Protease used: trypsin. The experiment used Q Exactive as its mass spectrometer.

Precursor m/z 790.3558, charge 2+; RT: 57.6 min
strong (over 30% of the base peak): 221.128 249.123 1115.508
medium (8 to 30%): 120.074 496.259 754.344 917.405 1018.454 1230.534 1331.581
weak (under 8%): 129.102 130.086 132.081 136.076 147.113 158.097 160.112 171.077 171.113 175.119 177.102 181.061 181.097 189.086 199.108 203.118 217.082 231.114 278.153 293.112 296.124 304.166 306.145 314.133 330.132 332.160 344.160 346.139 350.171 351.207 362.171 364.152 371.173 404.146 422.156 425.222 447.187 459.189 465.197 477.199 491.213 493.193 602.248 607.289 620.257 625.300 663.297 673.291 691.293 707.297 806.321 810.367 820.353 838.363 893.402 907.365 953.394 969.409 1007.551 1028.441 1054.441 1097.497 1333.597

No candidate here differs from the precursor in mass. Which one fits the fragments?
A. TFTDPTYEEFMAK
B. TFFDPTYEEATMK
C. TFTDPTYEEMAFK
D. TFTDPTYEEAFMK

D

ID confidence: firm, 99%
Ion assignments:
221.128 a2
1115.508 y9
249.123 b2
1331.581 y11
917.405 y7
1018.454 y8
1230.534 y10
496.259 y4
754.344 y6
691.293 int(PTYEEA)
625.300 y5
278.153 y2
425.222 y3
491.213 int(PTYE)
147.113 y1
620.257 int(PTYEE)
129.102 y1-H2O
199.108 int(PT)
171.113 int(PT-CO)
130.086 y1-NH3
1097.497 y9-H2O
136.076 immonium Y
350.171 b3
447.187 b4-H2O
332.160 b3-H2O
231.114 b2-H2O
346.139 int(FTD-H2O)
181.097 int(PT-H2O)
217.082 int(TD)
344.160 int(PTY-H2O)
465.197 b4
293.112 int(YE)
296.124 int(TDP-H2O)
314.133 int(TDP)
364.152 int(FTD)
493.193 int(YEEA)
422.156 int(YEE)
404.146 int(YEE-H2O)
189.086 int(TD-CO)
362.171 int(PTY)
477.199 int(DPTY)
607.289 y5-H2O
663.297 b6
330.132 int(EEA)